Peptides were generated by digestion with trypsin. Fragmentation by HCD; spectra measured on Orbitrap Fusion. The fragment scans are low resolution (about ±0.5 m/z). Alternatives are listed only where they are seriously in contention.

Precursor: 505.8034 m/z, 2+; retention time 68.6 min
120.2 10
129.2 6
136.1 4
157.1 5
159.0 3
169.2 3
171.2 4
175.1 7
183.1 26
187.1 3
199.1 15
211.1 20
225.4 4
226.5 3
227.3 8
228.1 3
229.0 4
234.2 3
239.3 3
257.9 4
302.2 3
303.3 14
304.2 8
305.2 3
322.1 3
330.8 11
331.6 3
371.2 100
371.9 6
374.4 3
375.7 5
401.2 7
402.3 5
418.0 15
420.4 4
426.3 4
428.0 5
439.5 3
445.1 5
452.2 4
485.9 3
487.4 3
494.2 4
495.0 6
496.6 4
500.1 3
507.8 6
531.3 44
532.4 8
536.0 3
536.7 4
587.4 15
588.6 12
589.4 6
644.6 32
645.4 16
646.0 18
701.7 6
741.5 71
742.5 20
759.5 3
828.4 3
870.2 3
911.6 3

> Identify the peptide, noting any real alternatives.
VGIPLLDAGR (prob. 99%)

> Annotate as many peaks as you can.
129.2 [a2], 175.1 [y1], 303.3 [y3], 371.2 [y7²⁺], 418.0 [y4], 531.3 [y5], 532.4 [y5 isotope], 644.6 [y6], 741.5 [y7], 742.5 [y7 isotope], 911.6 [y9]

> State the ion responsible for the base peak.
m/z 371.2: y7²⁺, the last 7 residues (PLLDAGR), charge 2+.

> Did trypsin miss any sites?
Zero.

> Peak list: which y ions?
y1, y3, y4, y5, y6, y7 and y9.